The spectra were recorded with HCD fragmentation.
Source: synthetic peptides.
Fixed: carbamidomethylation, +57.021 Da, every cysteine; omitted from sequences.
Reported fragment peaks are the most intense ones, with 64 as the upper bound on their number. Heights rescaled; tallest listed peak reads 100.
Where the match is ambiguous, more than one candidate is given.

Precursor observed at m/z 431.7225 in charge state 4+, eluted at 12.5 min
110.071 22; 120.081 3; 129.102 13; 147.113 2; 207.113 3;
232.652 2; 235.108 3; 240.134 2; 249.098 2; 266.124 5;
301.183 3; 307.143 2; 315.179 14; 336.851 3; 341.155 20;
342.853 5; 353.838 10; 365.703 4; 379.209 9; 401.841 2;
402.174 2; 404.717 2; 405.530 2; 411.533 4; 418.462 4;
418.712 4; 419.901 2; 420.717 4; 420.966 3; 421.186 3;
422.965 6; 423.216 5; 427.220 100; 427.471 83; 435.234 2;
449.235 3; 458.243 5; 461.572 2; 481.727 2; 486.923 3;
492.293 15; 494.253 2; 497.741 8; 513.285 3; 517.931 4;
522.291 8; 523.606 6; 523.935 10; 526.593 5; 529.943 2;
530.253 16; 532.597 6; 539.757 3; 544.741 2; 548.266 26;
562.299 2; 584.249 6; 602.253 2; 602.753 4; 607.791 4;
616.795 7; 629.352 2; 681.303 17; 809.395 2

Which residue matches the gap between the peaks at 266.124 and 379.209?
The difference is 113.085, which corresponds to leucine or isoleucine (L/I), residue mass 113.084.

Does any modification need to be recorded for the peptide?
The answer is no.

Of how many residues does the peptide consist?
The peptide is 14 residues long.

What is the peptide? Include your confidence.
HQIIHTGQKPYNCK, very high

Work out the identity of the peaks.
| m/z | ion |
|---|---|
| 110.07 | immonium H |
| 129.10 | y1-18 |
| 147.11 | y1 |
| 249.10 | b2-17 |
| 266.12 | b2 |
| 307.14 | y2 |
| 315.18 | b5(2+) |
| 341.16 | y5(2+) |
| 365.70 | b6(2+) |
| 379.21 | b3 |
| 411.53 | y10(3+) |
| 421.19 | y3 |
| 427.22 | precursor-18(4+) |
| 427.47 | precursor-18(4+) M+1 |
| 435.23 | b11(3+) |
| 458.24 | b8(2+) |
| 486.92 | y12(3+) |
| 492.29 | b4 |
| 497.74 | y8(2+) |
| 513.29 | b9-18(2+) |
| 522.29 | b9(2+) |
| 526.59 | b13(3+) |
| 539.76 | y9-17(2+) |
| 548.27 | y9(2+) |
| 562.30 | b10-17(2+) |
| 584.25 | y4 |
| 607.79 | y10-18(2+) |
| 616.80 | y10(2+) |
| 629.35 | b5 |
| 681.30 | y5 |
| 809.40 | y6 |